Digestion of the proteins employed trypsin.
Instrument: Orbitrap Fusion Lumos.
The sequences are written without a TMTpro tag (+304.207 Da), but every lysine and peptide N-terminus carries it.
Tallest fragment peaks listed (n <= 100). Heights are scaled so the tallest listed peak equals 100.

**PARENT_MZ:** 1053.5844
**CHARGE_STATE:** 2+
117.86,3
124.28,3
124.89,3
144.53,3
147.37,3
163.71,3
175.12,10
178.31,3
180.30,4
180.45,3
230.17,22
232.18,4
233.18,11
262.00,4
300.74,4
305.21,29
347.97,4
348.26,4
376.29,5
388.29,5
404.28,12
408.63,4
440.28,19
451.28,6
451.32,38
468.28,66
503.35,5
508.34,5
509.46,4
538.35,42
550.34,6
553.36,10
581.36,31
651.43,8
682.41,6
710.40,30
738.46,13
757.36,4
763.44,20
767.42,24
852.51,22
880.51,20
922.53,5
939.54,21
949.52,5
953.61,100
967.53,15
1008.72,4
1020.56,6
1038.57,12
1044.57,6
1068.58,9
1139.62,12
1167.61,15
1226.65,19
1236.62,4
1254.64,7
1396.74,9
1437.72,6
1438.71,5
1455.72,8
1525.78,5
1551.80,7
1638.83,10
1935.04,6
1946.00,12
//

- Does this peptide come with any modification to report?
  No reportable modification.

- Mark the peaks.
    451.32 y1 +K
  538.35 y2 +S
  651.43 y3 +I
  738.46 y4 +S
  852.51 y5 +N
  939.54 y6 +S
  1068.58 y7 +E
  1139.62 y8 +A
  1226.65 y9 +S
  1396.74 y11 +GL
  468.28 b1 +Y
  581.36 b2 +I
  710.40 b3 +E
  767.42 b4 +G
  880.51 b5 +L
  967.53 b6 +S
  1038.57 b7 +A
  1167.61 b8 +E
  1254.64 b9 +S
  1455.72 b11 +NS
  1020.56 b7-H2O
  1437.72 b11-H2O
  1438.71 b11-NH3
  440.28 a1
  553.36 a2
  682.41 a3
  1044.57 precursor-H2O^2
  305.21 whole tag

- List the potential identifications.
  * YIEGLSAESNSISK | 99%

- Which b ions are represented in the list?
  b1, b2, b3, b4, b5, b6, b7, b8, b9 and b11.

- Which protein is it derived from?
  Protein polybromo-1 (Pbrm1, Q8BSQ9), residues 1558 to 1571.

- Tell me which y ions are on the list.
  y1, y2, y3, y4, y5, y6, y7, y8, y9 and y11.

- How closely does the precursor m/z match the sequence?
  The error is +1.9 ppm, given a calculated m/z of 1053.5823.